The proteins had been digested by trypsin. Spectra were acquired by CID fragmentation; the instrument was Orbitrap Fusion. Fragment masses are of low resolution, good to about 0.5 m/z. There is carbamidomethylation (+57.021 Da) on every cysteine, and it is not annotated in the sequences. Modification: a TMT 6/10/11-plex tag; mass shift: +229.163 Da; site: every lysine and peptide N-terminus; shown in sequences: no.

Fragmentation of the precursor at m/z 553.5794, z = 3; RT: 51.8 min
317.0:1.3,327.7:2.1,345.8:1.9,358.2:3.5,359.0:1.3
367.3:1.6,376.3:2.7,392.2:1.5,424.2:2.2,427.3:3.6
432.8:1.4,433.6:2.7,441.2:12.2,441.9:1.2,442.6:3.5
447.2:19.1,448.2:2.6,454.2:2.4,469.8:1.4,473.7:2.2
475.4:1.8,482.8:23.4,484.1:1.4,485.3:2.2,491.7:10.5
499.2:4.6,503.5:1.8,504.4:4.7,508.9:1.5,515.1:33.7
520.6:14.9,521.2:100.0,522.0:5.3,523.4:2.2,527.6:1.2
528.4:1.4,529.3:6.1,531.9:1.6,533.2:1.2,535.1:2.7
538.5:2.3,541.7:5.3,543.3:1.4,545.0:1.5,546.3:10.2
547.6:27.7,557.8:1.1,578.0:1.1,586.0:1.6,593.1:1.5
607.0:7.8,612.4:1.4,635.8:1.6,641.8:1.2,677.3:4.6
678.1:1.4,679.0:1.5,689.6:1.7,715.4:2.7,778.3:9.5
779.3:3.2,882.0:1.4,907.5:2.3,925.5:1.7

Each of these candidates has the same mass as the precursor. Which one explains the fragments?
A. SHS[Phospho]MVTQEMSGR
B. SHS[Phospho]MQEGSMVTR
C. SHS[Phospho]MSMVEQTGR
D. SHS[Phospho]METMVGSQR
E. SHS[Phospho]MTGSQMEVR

Option: D; peptide: SHS[Phospho]METMVGSQR.

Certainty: highly likely
Next best: S[Phospho]HSMETMVGSQR (less likely)
Ion assignments (first sequence): 447.2 = y4, 546.3 = y5, 677.3 = y6, 778.3 = y7, 907.5 = y8, 441.2 = b5²⁺, 491.7 = b6²⁺, 529.3 = y5-NH3, 327.7 = b4-H3PO4²⁺, 482.8 = b6-H2O²⁺, 521.2 = precursor-H3PO4³⁺, 547.6 = precursor-H2O³⁺, 448.2 = y4+i, 678.1 = y6+i, 779.3 = y7+i